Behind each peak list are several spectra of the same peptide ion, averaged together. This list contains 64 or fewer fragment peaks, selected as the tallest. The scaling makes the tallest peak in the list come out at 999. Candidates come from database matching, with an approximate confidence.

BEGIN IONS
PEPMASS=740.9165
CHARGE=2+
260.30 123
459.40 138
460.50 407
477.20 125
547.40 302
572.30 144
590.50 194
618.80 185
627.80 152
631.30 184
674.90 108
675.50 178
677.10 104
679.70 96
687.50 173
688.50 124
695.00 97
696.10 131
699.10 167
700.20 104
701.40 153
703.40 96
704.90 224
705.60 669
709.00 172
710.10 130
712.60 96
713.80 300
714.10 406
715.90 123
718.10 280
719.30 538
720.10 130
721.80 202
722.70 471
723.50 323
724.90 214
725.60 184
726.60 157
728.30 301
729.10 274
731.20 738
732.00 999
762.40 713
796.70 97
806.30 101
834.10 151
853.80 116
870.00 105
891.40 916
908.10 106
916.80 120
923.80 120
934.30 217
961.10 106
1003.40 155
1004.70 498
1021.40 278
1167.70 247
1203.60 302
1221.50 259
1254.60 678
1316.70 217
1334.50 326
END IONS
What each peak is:
260.30,y(2)
460.50,y(4)
547.40,y(5)
762.40,y(7)
891.40,y(8)
1004.70,y(9)
1167.70,y(10)
1254.60,y(11)
627.80,y(11)++
477.20,b(4)
590.50,b(5)
719.30,b(6)
806.30,b(7)
934.30,b(8)
1021.40,b(9)
1221.50,b(11)
1334.50,b(12)
572.30,b(5)-H2O
701.40,b(6)-H2O
1003.40,b(9)-H2O
1203.60,b(11)-H2O
1316.70,b(12)-H2O
675.50,y(6) or y(12)-H2O++
732.00,parent-H2O++
Assignment: ILSYLESQSSIIK
Match confidence: confident
Modifications: none
Molecular formula: C67H113N15O22
Monoisotopic mass: 1479.8185 Da
Intensity explained: 51%
Cleavages seen: 10 of 12
Protein match: ATP-dependent RNA helicase dbp7 (dbp7, O60173)
Position in protein: 318-330
Protein's organism: Schizosaccharomyces pombe

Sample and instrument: In terms of species, the sample is from Schizosaccharomyces pombe. Peptide fragmentation: CID. The fragment scans are low resolution (about ±0.5 m/z).